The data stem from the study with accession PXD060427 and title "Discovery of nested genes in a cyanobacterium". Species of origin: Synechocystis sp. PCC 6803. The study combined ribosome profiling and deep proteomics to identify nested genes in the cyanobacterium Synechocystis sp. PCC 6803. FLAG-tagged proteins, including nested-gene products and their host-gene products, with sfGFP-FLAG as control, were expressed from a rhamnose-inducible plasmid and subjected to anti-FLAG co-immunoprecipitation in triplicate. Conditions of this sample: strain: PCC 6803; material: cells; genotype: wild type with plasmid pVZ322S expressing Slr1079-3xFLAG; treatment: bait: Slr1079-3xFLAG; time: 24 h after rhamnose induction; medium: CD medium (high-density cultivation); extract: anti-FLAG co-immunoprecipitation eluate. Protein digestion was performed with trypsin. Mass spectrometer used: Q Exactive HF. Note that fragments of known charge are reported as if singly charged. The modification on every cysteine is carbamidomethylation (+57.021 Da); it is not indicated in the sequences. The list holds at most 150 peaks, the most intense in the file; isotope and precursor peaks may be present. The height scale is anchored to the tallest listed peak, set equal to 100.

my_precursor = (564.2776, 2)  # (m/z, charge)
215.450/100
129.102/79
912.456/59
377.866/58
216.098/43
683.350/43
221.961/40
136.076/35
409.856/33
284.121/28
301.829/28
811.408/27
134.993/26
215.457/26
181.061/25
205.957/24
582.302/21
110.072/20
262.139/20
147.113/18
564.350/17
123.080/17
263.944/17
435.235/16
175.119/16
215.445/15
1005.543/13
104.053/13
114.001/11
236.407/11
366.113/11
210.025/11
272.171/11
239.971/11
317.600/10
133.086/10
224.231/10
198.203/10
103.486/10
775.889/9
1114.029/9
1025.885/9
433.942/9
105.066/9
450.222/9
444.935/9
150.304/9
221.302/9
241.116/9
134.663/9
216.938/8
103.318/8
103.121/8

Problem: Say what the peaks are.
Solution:
175.119,y1 +R
272.171,y2 +P
435.235,y3 +Y
582.302,y4 +F
683.350,y5 +T
811.408,y6 +Q
912.456,y7 +T
216.098,b2 +SQ
136.076,Imm-Y

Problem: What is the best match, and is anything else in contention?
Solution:
#1 SQTQTFYPR (confidence 99%)

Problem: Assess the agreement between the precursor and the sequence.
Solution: The calculated m/z equals 564.2776; accordingly, the error equals -0.1 ppm.

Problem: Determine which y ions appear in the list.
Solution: y1, y2, y3, y4, y5, y6 and y7.